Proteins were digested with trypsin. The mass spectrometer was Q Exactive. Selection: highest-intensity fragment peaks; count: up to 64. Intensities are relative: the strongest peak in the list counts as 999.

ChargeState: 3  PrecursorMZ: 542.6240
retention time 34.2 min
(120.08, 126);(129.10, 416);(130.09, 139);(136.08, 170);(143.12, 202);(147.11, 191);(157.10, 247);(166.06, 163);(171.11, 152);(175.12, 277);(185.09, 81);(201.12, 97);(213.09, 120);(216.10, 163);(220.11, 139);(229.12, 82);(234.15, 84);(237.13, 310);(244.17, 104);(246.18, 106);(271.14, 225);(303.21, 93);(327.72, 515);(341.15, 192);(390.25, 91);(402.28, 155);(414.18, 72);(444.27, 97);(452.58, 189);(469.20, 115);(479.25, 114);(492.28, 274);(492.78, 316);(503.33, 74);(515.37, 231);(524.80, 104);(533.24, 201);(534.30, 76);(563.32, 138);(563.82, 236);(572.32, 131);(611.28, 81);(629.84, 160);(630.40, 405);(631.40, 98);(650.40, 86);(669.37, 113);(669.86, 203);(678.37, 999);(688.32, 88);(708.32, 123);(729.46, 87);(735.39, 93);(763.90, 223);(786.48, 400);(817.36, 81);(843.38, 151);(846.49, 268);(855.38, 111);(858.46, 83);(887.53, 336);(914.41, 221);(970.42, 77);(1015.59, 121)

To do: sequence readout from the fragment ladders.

Taking the precursor at m/z 542.6240 with its charge of 3+, we get a neutral mass of 1624.850 Da.

Here is the y series, read from the C-terminus and starting from water plus a proton (19.018):
y1 147.11: +128.09 = K
y2 303.21: +156.10 = R
y3 402.28: +99.07 = V
y4 515.37: +113.09 = L/I
y5 630.40: +115.03 = D
y6 729.46: +99.06 = V
y7 786.48: +57.02 = G
y8 887.53: +101.05 = T
y9 1015.59: +128.06 = Q
MH+ minus the last y ion: 610.27 = residues left unassigned

For the b series, read from the N-terminus and start from a proton (1.007):
b? 157.10: +156.09 = a gap that fits R, or G + V (order open)
b? 271.14: +114.04 = N
b? 611.28: +340.14 = residues left unassigned

These singly charged ions give only part of the sequence: (156.09 Da)N(340.14 Da)QTGVDLVRK. Read L as L or I.

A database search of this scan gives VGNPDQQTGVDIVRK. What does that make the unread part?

VG accounts for the 156.09 gap (calc. 156.090).
PDQ accounts for the 340.14 gap (calc. 340.138).
Peptide mass: 1624.853 Da (calculated).

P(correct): 99%
Assigned peaks:
129.10 → a2
130.09 → y1-NH3
147.11 → y1
157.10 → b2
185.09 → PD-CO internal
201.12 → DI-CO internal
213.09 → PD internal
229.12 → DI internal
271.14 → b3
303.21 → y2
341.15 → PDQ internal
402.28 → y3
444.27 → y8++
452.58 → y12+++
469.20 → PDQQ internal
515.37 → y4
563.32 → y10-H2O++
563.82 → y10-NH3++
572.32 → y10++
611.28 → b6
629.84 → y11++
630.40 → y5
669.37 → y12-H2O++
669.86 → y12-NH3++
678.37 → y12++
729.46 → y6
735.39 → y13++
763.90 → y14++
786.48 → y7
887.53 → y8
1015.59 → y9